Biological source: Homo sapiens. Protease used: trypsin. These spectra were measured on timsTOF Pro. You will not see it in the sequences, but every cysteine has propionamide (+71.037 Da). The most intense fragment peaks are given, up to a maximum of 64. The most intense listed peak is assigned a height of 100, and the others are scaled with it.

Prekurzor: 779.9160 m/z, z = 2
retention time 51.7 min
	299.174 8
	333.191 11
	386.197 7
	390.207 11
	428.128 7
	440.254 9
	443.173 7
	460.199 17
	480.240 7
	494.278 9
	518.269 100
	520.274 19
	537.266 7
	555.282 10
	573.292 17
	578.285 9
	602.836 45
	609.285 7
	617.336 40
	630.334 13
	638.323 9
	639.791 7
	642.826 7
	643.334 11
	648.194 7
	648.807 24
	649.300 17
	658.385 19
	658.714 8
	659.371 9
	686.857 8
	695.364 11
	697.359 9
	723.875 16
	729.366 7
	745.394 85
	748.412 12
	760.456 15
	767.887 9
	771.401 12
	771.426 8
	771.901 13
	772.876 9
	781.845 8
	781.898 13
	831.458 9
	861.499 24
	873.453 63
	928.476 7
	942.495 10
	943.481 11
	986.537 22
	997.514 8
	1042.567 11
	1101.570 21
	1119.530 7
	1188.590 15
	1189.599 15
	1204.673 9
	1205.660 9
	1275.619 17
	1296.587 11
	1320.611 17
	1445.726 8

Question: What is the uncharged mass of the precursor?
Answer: 1557.817 Da, from (m/z − 1.00728) × 2.

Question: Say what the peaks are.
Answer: {"y3": 333.191, "b5-H2O": 440.254, "y6": 518.269, "b6-H2O": 555.282, "b6": 573.292, "y7": 617.336, "y13^2": 638.323, "y8": 745.394, "p-NH3^2": 771.401, "p-NH3^2 M+1": 771.901, "y9": 873.453, "b9": 942.495, "y10": 986.537, "y11": 1101.570, "y12": 1188.590, "y12 M+1": 1189.599, "y13": 1275.619, "y15": 1445.726}

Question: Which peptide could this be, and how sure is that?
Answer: IGLSSDLQQVGGASAR
Conf.: secure
Other contenders: nothing close

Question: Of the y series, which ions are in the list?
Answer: y3, y6, y7, y8, y9, y10, y11, y12, y13 and y15.